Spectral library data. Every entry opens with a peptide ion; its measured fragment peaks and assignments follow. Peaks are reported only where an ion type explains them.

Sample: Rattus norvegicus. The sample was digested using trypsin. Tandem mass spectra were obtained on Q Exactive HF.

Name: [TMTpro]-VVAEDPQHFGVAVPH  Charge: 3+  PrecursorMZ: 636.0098
110.071 895 H immonium
156.077 624 y1
226.118 70 internal PQ
235.119 573 y2-H2O
253.129 791 y2
285.134 52 internal HF
305.214 71 cleaved tag
363.177 55 internal PQH
404.283 192 b1
503.351 168 b2
567.268 55 internal PQHFG
574.388 131 b3
666.336 77 internal PQHFGV
703.431 145 b4
818.457 999 b5
863.452 77 y8
1015.574 74 a7
1043.569 464 b7
1152.632 109 a8
1180.627 297 b8
1299.700 59 a9
1327.696 200 b9
1384.718 526 b10
1455.791 205 a11
1483.786 404 b11
1554.823 335 b12
Confidence: confident, 99%